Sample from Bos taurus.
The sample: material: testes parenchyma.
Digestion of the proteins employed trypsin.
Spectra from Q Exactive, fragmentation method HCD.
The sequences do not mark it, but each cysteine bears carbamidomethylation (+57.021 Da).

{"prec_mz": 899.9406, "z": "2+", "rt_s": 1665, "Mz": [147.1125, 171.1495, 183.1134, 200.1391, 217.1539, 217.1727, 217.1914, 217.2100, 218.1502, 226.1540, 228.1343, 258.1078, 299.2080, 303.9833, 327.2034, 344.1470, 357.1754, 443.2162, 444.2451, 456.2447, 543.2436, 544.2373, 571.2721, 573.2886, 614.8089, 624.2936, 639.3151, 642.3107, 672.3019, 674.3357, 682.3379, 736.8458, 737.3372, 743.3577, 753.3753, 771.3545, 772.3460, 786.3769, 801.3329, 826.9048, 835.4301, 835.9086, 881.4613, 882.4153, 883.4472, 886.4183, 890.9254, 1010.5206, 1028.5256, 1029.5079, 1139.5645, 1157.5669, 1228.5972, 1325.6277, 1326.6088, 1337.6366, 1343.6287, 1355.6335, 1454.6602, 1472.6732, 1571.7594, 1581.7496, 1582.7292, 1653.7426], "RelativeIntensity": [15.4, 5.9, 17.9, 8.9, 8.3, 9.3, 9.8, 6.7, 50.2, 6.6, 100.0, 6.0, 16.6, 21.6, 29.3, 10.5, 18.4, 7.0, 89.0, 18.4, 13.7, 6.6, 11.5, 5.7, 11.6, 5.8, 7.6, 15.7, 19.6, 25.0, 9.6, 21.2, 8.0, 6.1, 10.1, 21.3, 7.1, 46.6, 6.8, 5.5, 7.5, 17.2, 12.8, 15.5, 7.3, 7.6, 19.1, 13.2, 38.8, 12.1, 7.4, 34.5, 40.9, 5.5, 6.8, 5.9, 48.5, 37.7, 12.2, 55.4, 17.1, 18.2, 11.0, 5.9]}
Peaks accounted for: y1 147.11 | y2 218.15 | y4 444.25 | y5 573.29 | y6 674.34 | y9 1028.53 | y10 1157.57 | y11 1228.60 | y11^2 614.81 | y12 1343.63 | y13 1472.67 | y13^2 736.85 | y14 1571.76 | y14^2 786.38 | y15^2 835.91 | b3 228.13 | b4 327.20 | b5 456.24 | b6 571.27 | b7 642.31 | b8 771.35 | b13 1355.63 | y9-H2O 1010.52 | y10-H2O 1139.56 | y12-H2O 1325.63 | y12-NH3 1326.61 | y13-H2O 1454.66 | y15-H2O^2 826.90 | b7-H2O 624.29 | a3 200.14 | a4 299.21 | a8 743.36 | parent-H2O^2 890.93 | PK internal 226.15 | VED internal 344.15 | VVED internal 443.22 | PKTEPE internal 682.34
Leading candidate: GAVVEDAEEPKTEPEAK
Probability correct: 0.99
Also possible: none found
Modified residues: none
Formula: C76H123N19O31
Theoretical neutral mass: 1797.8632 Da
Intensity explained: 76%
Cleavages seen: 12 of 16
Protein: DNA repair nuclease/redox regulator APEX1 (APEX1, P23196)
Residues the ladder does not order: G1-A2, E9-K11, P14-E15